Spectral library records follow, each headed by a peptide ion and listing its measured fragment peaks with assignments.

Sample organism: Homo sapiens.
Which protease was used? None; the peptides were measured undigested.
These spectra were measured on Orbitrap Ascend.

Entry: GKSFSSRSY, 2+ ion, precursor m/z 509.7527
110.0715 (int. 3)
119.0489 (int. 2)
120.0811 (int. 5) <immonium F>
129.1024 (int. 58)
135.0272 (int. 2)
136.0759 (int. 7) <immonium Y>
139.0872 (int. 2)
141.1024 (int. 3)
157.0980 (int. 2)
159.1130 (int. 1)
165.0549 (int. 4)
166.0867 (int. 6)
169.0977 (int. 5) <b2-NH3+>
173.1286 (int. 2)
175.0713 (int. 1)
182.0814 (int. 10) <y1+>
186.1240 (int. 23) <b2+>
198.1244 (int. 1)
201.1238 (int. 2)
207.1134 (int. 1)
216.1347 (int. 3)
223.1075 (int. 1)
237.1239 (int. 2)
240.1343 (int. 2)
255.1455 (int. 2) <b3-H2O+>
269.6202 (int. 2)
273.1568 (int. 3) <b3+>
293.1149 (int. 2)
316.1226 (int. 1)
316.1690 (int. 2)
331.1736 (int. 2) <internal-SSR>
334.1414 (int. 5)
342.2248 (int. 5)
354.6708 (int. 6)
369.6592 (int. 6)
371.6843 (int. 2)
391.1779 (int. 1)
405.1779 (int. 6)
405.2118 (int. 2)
410.1996 (int. 1)
416.2746 (int. 2)
423.7119 (int. 2)
428.2189 (int. 2)
430.2264 (int. 2)
432.2044 (int. 5)
435.7542 (int. 1)
441.6871 (int. 2)
443.1496 (int. 2)
444.2452 (int. 2)
452.7495 (int. 2)
453.2518 (int. 2)
457.7004 (int. 2)
461.1622 (int. 6)
469.7078 (int. 3)
478.2362 (int. 3)
481.2409 (int. 2) <y8++>
482.2849 (int. 3)
487.2249 (int. 3)
494.2740 (int. 4)
500.2158 (int. 2)
500.2563 (int. 2)
512.2474 (int. 3) <y4+>
514.2726 (int. 8)
523.1469 (int. 2)
537.2203 (int. 5)
538.2338 (int. 2)
558.3027 (int. 4)
565.2701 (int. 3)
571.2736 (int. 2)
599.2787 (int. 12) <y5+>
615.2017 (int. 2)
618.2957 (int. 2)
631.3343 (int. 8)
639.2797 (int. 2)
652.2990 (int. 3)
661.3449 (int. 5)
664.3118 (int. 2)
667.2737 (int. 3)
670.3115 (int. 2)
710.3162 (int. 4)
718.3412 (int. 3)
738.3120 (int. 4)
746.3480 (int. 27) <y6+>
750.3788 (int. 3)
760.3729 (int. 3)
776.3741 (int. 2)
809.3484 (int. 4)
815.3693 (int. 10) <y7-H2O+>
818.4629 (int. 2)
833.3791 (int. 97) <y7+>
837.4064 (int. 6)
863.4041 (int. 10)
946.4749 (int. 6)
956.4163 (int. 38)
974.4275 (int. 44)
983.4531 (int. 6)
1000.2693 (int. 2)
1000.4800 (int. 18)
1017.5886 (int. 32)
1018.4861 (int. 100)
Estimated confidence: firm